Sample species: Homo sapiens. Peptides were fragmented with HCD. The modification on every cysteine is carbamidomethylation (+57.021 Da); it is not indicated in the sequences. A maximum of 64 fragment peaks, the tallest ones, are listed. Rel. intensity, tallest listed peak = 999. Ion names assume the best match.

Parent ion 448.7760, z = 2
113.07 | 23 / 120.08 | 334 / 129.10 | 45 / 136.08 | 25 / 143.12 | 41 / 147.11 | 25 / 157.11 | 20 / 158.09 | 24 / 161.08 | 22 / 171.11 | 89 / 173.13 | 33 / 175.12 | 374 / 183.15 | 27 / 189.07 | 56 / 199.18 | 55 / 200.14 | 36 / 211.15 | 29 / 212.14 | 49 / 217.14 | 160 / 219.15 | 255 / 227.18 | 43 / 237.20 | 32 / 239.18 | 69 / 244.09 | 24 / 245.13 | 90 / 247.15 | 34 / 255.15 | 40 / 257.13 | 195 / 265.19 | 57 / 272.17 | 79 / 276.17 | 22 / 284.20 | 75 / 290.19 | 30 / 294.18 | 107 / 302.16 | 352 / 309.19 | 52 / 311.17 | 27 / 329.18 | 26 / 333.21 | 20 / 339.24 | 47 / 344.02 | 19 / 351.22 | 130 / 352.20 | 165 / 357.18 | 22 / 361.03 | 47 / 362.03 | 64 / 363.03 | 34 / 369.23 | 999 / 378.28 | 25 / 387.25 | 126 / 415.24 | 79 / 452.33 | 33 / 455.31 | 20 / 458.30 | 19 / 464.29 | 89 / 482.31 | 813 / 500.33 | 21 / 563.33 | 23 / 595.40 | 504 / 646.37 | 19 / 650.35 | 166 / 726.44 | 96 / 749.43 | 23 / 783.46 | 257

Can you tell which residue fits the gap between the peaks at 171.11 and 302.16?
The gap is 131.05, which matches methionine (M), residue mass 131.04.

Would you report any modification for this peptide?
No reportable modification.

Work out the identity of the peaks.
{"143.12": "a2", "157.11": "y1-H2O", "158.09": "y1-NH3", "161.08": "int. GM-CO", "171.11": "b2", "175.12": "y1", "183.15": "int. LP-CO", "189.07": "int. GM", "199.18": "int. LL-CO", "211.15": "int. LP", "217.14": "int. ML-CO", "227.18": "int. LL", "245.13": "int. ML", "255.15": "y2-NH3", "272.17": "y2", "302.16": "b3", "351.22": "y3-H2O", "352.20": "y3-NH3", "369.23": "y3", "387.25": "a4", "415.24": "b4", "482.31": "y4", "595.40": "y5", "726.44": "y6", "783.46": "y7"}

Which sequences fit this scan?
1) LGMLLPPR, 99%